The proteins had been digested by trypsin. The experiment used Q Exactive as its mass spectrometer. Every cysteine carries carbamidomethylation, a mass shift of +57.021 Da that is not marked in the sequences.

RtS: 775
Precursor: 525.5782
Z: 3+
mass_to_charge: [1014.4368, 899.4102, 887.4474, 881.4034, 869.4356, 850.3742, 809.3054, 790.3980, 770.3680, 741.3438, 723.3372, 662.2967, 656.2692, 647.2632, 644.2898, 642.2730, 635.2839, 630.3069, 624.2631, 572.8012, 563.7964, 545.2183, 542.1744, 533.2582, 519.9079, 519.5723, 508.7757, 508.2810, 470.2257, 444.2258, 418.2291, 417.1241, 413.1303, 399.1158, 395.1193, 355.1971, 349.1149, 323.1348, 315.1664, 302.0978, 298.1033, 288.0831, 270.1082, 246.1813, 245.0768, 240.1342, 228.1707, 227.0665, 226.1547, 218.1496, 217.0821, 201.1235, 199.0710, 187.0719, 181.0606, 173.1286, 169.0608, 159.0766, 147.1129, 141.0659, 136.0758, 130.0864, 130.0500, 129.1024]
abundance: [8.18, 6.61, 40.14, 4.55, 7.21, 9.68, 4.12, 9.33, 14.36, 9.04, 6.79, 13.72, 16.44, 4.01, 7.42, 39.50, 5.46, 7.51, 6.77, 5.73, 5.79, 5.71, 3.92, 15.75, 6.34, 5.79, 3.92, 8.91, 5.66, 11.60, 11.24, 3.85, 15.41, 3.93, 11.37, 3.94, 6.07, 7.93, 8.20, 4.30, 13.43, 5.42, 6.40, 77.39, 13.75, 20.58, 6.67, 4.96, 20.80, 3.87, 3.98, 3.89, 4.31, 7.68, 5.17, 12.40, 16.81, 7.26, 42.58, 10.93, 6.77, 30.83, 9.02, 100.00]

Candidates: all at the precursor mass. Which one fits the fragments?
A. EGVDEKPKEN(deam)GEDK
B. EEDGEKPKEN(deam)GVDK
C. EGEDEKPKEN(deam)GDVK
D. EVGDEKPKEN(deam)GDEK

C (EGEDEKPKEN(deam)GDVK).

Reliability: near certain, 99%
Peak annotations: y1 (147.11), y2 (246.18), y4 (418.23), y5 (533.26), y6 (662.30), y7 (790.40), y8 (887.45), y8^2 (444.23), y9^2 (508.28), y10^2 (572.80), y11^2 (630.31), y13^2 (723.34), b2 (187.07), y1-H2O (129.10), y1-NH3 (130.09), y2-H2O (228.17), y6-H2O (644.29), y6-NH3^2 (323.13), y8-H2O (869.44), y10-H2O^2 (563.80), b2-H2O (169.06), b3-H2O (298.10), b4-H2O (413.13), b5-H2O (542.17), b12-H2O^2 (656.27), a2 (159.08), parent-H2O^3 (519.57), parent-NH3^3 (519.91), internal ED-CO (217.08), internal KP (226.15), internal ED-H2O (227.07), internal ED (245.08), internal N(deam)GD (288.08), internal GED (302.10), internal EKP (355.20), internal EN(deam)GD (417.12), internal DEKP (470.23), internal PKEN(deam)GD (642.27)